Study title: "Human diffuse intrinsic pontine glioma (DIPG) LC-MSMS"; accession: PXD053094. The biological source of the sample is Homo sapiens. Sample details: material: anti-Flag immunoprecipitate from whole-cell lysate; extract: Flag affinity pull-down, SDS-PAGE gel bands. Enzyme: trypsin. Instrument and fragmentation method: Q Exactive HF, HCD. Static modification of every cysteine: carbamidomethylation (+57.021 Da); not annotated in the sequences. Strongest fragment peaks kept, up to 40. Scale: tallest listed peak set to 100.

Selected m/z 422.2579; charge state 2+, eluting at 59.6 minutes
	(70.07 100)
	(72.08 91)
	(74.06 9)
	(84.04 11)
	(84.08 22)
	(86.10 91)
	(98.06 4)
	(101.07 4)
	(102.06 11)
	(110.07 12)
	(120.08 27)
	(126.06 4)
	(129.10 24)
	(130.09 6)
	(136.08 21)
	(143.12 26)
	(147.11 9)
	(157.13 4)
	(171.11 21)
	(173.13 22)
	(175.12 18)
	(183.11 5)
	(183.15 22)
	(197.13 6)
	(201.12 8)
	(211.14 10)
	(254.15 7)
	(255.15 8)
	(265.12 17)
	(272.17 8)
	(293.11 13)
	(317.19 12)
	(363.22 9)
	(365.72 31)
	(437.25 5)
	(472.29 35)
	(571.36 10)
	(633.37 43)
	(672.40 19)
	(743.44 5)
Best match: LPPVYVR
Chance of being right: 70%
Not ruled out: VATVSLPR via the M+1 peak, probability 15%; something unlisted, probability 15%
Different peptides fit this precursor.
Neutral mass: 842.501 Da
Fragment matches, assuming the first: 70.07 [imm(P)], 72.08 [imm(V)], 86.10 [imm(L/I)], 136.08 [imm(Y)], 175.12 [y1], 183.15 [a2], 197.13 [int. PV], 211.14 [b2], 317.19 [y5(2+)], 365.72 [y6(2+)], 437.25 [y3], 633.37 [y5]